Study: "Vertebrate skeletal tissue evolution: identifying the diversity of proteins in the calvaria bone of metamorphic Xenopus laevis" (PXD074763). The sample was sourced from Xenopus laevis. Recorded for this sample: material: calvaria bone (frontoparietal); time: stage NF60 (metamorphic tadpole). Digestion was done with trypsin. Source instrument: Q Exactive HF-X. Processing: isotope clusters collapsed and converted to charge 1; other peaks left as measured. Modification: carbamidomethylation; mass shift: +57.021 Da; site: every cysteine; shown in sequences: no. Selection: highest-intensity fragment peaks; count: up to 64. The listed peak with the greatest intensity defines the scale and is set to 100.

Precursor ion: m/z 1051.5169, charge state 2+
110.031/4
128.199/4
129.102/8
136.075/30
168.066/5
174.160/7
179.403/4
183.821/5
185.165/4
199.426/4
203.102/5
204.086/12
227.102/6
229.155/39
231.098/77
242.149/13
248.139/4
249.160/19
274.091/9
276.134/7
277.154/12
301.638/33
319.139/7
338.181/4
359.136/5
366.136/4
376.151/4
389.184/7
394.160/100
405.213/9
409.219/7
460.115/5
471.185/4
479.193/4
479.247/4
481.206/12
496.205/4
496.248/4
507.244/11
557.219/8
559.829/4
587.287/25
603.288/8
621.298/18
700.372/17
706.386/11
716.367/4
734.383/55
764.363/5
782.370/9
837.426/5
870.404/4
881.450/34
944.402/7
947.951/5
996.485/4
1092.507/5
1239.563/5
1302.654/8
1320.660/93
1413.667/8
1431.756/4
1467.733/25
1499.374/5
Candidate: TEYIQFPEVASHLPTCPL
Estimated confidence: 0.99
Chemical formula: C96H144N22O29S
Monoisotopic mass: 2101.0190 Da
Precursor mass error: +0.1 ppm
Explained intensity: 64%
Peptide ends: one end was not made by the enzyme
Order not shown by the fragments: T1-E2, P7-S11, P14-T15, P17-L18
Fragment ions:
229.16 y(2)
389.18 y(3)
587.29 y(5)
700.37 y(6)
837.43 y(7)
1320.66 y(12)
1467.73 y(13)
231.10 b(2)
394.16 b(3)
507.24 b(4)
782.37 b(6)
1302.65 y(12)-H2O
376.15 b(3)-H2O
764.36 b(6)-H2O
203.10 a(2)
479.25 a(4)
227.10 int(PE)
242.15 int(IQ)
248.14 int(QF-CO)
249.16 int(YI-CO)
276.13 int(QF)
277.15 int(YI)
338.18 int(SHL)
359.14 int(PTC)
405.21 int(YIQ)
409.22 int(ASHL)
621.30 int(PEVASH)
136.08 imm. Y